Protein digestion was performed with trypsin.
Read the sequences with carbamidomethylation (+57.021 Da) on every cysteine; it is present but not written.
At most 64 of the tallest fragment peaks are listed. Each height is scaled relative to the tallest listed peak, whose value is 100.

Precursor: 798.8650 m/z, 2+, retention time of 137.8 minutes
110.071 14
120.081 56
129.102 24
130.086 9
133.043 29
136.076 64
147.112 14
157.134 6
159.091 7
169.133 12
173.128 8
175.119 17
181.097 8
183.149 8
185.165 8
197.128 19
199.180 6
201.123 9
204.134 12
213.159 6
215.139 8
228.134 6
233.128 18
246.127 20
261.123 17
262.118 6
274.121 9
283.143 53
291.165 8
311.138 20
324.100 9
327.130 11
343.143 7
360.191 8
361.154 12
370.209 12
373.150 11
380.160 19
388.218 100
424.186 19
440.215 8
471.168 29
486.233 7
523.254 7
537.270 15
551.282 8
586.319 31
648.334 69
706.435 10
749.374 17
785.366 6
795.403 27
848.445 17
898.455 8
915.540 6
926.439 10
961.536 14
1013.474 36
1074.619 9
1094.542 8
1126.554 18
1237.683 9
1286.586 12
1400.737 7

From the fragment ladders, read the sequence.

The neutral mass of the precursor (m/z 798.8650, 2+) is 1595.715 Da.

The y series goes from the C-terminus, and its starting value is water plus a proton (19.018):
y1 147.112: +128.094 = K
y2 204.134: +57.022 = G
y3 291.165: +87.031 = S
y4 388.218: +97.053 = P
y5 551.282: +163.064 = Y
y6 648.334: +97.052 = P
y7 795.403: +147.069 = F
y8 926.439: +131.036 = M
y9 1013.474: +87.035 = S
y10 1126.554: +113.080 = L/I
y11 1286.586: +160.032 = C(+57.02)
What remains between the final y ion and the whole peptide (MH+)? 310.14 = a gap that fits F + Y (order open)

b ions: N-terminus first, starting mass one proton (1.007):
b2 311.138: +310.131 = a gap that fits F + Y (order open)
b3 471.168: +160.030 = C(+57.02)

Putting the steps together: (310.131 Da)CLSMFPYPSGK. This is not a full sequence. Mass does not tell L from I, so L stands for either.

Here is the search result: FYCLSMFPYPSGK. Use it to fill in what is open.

310.131 Da is FY, whose residues add up to 310.132.
Peptide mass: 1595.715 Da (calculated).

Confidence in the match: 99%
Peak identities: 147.112 y1 +K | 204.134 y2 +G | 291.165 y3 +S | 388.218 y4 +P | 551.282 y5 +Y | 648.334 y6 +P | 795.403 y7 +F | 926.439 y8 +M | 1013.474 y9 +S | 1126.554 y10 +L | 1286.586 y11 +C | 311.138 b2 +FY | 471.168 b3 +C | 129.102 y1-H2O | 130.086 y1-NH3 | 370.209 y4-H2O | 283.143 a2 | 173.128 internal LS-CO | 201.123 internal LS | 233.128 internal PY-CO | 246.127 internal CL-CO | 261.123 internal PY | 274.121 internal CL | 324.100 internal YC | 343.143 internal CLS-H2O | 361.154 internal CLS | 120.081 immonium F | 133.043 immonium C(cam) | 136.076 immonium Y
Probable second peptide in the scan: VPYYIIVYPNDLK/2 at m/z 798.94, with 197.128 b2 | 360.191 b3 | 523.254 b4 | 586.319 y5 | 848.445 y7 | 961.536 y8 | 1074.619 y9 | 1237.683 y10 | 1400.737 y11